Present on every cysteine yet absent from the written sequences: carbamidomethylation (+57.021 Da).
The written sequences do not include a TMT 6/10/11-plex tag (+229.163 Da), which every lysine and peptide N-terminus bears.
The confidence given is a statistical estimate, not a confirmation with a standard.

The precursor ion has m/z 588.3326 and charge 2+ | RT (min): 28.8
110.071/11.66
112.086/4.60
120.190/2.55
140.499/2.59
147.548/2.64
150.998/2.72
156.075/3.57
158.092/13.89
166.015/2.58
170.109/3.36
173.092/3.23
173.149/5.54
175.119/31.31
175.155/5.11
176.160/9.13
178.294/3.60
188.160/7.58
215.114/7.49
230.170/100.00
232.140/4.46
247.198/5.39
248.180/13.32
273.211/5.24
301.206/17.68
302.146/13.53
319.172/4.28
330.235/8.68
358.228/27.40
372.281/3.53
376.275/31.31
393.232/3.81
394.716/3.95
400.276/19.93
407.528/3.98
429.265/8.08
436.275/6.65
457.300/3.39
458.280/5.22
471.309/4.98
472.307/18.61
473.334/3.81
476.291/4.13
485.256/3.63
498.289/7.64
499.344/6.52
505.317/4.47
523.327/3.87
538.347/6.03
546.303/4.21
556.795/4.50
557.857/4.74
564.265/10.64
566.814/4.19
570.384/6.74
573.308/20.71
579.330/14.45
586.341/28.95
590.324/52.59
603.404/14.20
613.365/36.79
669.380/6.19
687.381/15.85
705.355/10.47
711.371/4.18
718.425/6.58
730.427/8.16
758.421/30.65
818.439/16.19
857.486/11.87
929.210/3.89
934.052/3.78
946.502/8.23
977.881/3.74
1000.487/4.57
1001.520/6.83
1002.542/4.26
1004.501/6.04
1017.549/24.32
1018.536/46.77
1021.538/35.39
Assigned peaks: 175.119 y1 +R | 232.140 y2 +G | 319.172 y3 +S | 590.324 y6 +TAV | 705.355 y7 +D | 818.439 y8 +L | 358.228 b1 +Q | 471.309 b2 +L | 586.341 b3 +D | 687.381 b4 +T | 758.421 b5 +A | 857.486 b6 +V | 158.092 y1-NH3 | 215.114 y2-NH3 | 302.146 y3-NH3 | 573.308 y6-NH3 | 669.380 b4-H2O | 330.235 a1 | 730.427 a5 | 579.330 parent-H2O²⁺ | 112.086 R-NH3 immonium | 230.170 intact tag
Proposed peptides:
1. QLDTAVSGR (confidence 0.99)
PTMs: only the fixed ones | Molecular formula: C46[13C]4H87N14[15N]O17 | Explained intensity: 47% | Bond coverage: 8 of 8 | Source protein: Low-density lipoprotein receptor-related protein 12 (Lrp12, Q8BUJ9) | Residues: 758-766 | Organism: Mus musculus | Observed mass: 1174.651 Da | Residues whose order the peaks leave open: none

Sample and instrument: The study covers Homo sapiens and Mus musculus. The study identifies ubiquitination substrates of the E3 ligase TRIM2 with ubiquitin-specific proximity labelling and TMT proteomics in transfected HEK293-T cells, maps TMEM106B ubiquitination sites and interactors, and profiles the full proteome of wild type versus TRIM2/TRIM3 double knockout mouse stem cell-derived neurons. Conditions of this sample: method: TMT isobaric labelling, high pH reversed-phase fractionation, nanoLC-MS/MS DDA; fraction: fraction 7. The enzyme used for digestion was trypsin. Method used for fragmentation: HCD.